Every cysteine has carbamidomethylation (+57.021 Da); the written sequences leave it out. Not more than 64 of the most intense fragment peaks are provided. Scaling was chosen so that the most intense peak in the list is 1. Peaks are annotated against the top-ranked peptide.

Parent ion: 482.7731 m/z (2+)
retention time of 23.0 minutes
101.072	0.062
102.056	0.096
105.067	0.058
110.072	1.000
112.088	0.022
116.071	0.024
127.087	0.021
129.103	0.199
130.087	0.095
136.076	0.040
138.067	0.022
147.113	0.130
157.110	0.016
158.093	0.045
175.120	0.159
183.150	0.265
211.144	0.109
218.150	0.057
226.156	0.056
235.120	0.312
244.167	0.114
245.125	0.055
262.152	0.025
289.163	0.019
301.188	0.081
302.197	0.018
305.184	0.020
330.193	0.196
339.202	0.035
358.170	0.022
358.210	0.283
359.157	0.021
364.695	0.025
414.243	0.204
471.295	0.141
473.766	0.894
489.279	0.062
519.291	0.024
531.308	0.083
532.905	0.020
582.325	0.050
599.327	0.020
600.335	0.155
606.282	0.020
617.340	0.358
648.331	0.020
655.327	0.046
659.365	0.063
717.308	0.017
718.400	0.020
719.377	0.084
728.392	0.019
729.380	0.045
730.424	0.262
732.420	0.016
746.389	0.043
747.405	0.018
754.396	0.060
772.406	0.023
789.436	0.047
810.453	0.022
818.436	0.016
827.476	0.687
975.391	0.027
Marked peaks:
* 101.072 = imm Q
* 110.072 = imm H
* 112.088 = imm R-NH3
* 157.110 = y1-H2O+
* 158.093 = y1-NH3+
* 175.120 = y1+
* 183.150 = internal PI-CO
* 211.144 = internal PI
* 235.120 = b2+
* 245.125 = y2-NH3+
* 262.152 = y2+
* 330.193 = b3-H2O+
* 339.202 = internal PIQ
* 414.243 = y7++
* 473.766 = parent-H2O++
* 489.279 = y4+
* 599.327 = y5-H2O+
* 617.340 = y5+
* 730.424 = y6+
* 772.406 = b7-H2O+
* 810.453 = y7-NH3+
* 827.476 = y7+
Top candidate: HPIQQVSR
Est. probability: 0.99
Modifications: none
Chemical formula: C41H69N15O12
Calculated monoisotopic mass: 963.5250 Da
Error: +6.9 ppm
Explained intensity: 67%
Bond coverage: 6 of 7
Measured neutral mass: 963.532 Da
Residues whose order the peaks leave open: Q5-V6

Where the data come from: Organism of origin: Homo sapiens. Experimental condition: material: cell line; strain: A2780. The protein sample was treated with trypsin for digestion. Ion dissociation was performed by HCD.